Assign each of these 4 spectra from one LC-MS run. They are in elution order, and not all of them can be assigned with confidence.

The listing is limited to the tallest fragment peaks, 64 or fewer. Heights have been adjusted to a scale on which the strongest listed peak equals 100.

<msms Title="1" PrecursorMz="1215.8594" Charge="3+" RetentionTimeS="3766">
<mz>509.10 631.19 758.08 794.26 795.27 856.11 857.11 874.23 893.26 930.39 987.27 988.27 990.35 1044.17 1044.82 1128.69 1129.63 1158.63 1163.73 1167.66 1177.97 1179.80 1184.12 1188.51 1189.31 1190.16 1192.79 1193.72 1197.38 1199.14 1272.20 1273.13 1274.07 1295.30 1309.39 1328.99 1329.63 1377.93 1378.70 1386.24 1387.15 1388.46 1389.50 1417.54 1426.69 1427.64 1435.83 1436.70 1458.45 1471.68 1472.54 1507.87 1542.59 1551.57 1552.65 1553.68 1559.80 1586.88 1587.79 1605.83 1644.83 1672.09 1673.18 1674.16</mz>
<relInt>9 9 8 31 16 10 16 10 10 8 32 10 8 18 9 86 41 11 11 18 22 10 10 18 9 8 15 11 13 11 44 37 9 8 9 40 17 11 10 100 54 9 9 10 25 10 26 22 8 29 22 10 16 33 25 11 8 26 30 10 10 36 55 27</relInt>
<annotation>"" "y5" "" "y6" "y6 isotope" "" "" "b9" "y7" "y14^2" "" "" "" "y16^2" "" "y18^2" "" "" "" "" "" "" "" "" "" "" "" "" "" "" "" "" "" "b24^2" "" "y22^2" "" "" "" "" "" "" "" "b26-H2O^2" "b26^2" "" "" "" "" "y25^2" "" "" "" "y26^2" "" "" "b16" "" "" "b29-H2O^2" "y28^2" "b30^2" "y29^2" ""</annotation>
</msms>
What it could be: {"NGEGDAC[Carbamidomethyl]AVDIDGDGILNERDN[Deamidated]C[Carbamidomethyl]QYVYNVDQR": "tentative", "NGEGDAC[Carbamidomethyl]AVDIDGDGILN[Deamidated]ERDNC[Carbamidomethyl]QYVYNVDQR": "doubtful", "NGEGDAC[Carbamidomethyl]AVDIDGDGILNERDNC[Carbamidomethyl]Q[Deamidated]YVYNVDQR": "doubtful"}

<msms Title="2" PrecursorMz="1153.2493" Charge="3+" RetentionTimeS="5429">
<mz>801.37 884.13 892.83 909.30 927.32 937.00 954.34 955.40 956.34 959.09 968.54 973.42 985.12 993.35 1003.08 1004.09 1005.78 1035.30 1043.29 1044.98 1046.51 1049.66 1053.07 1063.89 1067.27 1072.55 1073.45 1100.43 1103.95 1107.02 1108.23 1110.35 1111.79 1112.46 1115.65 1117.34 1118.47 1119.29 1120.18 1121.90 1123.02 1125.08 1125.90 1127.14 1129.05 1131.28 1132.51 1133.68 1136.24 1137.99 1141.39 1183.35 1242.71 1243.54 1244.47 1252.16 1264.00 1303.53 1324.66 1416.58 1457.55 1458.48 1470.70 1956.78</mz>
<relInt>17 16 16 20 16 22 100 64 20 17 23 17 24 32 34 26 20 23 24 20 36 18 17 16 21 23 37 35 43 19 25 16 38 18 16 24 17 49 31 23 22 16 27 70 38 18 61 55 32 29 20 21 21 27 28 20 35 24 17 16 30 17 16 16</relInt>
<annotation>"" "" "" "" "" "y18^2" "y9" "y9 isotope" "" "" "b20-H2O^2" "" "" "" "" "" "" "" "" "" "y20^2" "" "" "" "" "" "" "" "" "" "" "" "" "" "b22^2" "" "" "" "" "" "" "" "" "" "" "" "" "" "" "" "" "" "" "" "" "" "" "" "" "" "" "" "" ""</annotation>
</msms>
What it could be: {"AATAPLLEAVDNLSAFASNPEFSSVPAQISPEGR via the M+1 peak": "tentative"}

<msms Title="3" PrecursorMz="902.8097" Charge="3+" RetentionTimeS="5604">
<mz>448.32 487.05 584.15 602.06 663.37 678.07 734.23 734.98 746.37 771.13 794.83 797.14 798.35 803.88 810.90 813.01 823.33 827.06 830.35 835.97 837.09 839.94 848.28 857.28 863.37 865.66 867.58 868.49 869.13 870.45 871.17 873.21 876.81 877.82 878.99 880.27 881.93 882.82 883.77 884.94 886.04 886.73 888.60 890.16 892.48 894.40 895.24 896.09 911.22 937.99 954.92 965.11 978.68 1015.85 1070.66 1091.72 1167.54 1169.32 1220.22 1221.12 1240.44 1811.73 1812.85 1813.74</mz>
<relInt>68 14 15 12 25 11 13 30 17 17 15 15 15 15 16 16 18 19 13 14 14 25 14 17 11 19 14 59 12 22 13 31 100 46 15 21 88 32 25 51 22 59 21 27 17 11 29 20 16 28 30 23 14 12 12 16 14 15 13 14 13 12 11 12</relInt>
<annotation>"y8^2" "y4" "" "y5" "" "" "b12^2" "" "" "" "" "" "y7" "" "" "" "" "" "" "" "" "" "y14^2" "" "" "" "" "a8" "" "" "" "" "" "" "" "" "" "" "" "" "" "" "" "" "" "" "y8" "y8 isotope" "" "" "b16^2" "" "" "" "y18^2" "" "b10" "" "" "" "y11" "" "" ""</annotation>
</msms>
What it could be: {"[Carbamidomethyl]-LVALLDTLDRWIDETPPVDQPSR": "doubtful"}

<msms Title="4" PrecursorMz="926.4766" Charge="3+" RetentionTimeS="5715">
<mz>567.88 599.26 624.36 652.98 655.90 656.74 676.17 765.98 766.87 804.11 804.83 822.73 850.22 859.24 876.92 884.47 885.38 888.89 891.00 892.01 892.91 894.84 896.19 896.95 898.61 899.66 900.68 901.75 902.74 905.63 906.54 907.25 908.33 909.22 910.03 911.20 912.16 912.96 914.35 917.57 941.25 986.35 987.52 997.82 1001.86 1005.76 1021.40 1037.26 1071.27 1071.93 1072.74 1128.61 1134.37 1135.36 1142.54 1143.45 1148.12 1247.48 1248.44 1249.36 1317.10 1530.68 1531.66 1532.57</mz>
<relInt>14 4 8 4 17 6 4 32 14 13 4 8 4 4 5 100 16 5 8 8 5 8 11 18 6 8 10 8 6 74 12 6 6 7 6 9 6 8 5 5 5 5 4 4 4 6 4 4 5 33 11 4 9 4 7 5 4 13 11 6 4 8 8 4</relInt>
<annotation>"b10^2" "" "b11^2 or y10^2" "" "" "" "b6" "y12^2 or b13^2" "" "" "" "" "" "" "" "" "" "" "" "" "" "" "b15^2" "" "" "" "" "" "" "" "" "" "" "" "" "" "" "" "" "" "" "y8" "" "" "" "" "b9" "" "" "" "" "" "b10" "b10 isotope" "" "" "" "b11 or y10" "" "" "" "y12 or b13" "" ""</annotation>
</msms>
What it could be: {"[Carbamidomethyl]-HEPVGVC[Carbamidomethyl]GQIIPWNFPLLMQAWK": "doubtful"}

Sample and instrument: Enzyme: trypsin. Fragmentation method: CID. Expect fragment mass errors of up to 0.5 m/z.